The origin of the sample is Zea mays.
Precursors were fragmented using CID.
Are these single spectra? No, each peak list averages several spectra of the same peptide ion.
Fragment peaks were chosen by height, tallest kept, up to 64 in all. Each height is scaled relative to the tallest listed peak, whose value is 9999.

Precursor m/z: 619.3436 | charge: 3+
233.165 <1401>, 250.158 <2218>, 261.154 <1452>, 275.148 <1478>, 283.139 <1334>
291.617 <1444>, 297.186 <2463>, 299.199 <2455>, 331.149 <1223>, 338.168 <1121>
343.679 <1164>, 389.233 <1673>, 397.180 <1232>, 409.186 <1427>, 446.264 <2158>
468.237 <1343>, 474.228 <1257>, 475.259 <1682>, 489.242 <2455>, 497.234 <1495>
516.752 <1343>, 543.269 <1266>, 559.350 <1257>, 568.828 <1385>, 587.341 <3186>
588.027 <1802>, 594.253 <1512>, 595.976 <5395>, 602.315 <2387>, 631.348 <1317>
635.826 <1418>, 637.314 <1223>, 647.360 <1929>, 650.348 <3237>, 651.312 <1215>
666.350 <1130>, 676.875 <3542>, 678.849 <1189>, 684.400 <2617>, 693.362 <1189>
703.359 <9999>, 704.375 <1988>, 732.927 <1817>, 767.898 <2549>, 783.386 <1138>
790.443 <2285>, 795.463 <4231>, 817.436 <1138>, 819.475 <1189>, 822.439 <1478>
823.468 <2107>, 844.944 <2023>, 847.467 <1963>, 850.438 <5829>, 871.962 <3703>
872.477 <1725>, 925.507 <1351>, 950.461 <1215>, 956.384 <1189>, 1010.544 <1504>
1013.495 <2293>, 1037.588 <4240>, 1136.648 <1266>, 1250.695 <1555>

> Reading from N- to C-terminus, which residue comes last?
Lysine, i.e. K.

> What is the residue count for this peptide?
16 amino acid residues.

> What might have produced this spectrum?
1. IYDITNVLEGVHLIEK (0.99)

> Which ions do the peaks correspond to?
389.233 y3; 795.463 y7; 1037.588 y9; 1136.648 y10; 568.828 y10(2+); 1250.695 y11; 732.927 y13(2+); 790.443 y14(2+); 871.962 y15(2+); 872.477 y15(2+) isotope

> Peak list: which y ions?
y3, y7, y9, y10, y11, y13, y14 and y15.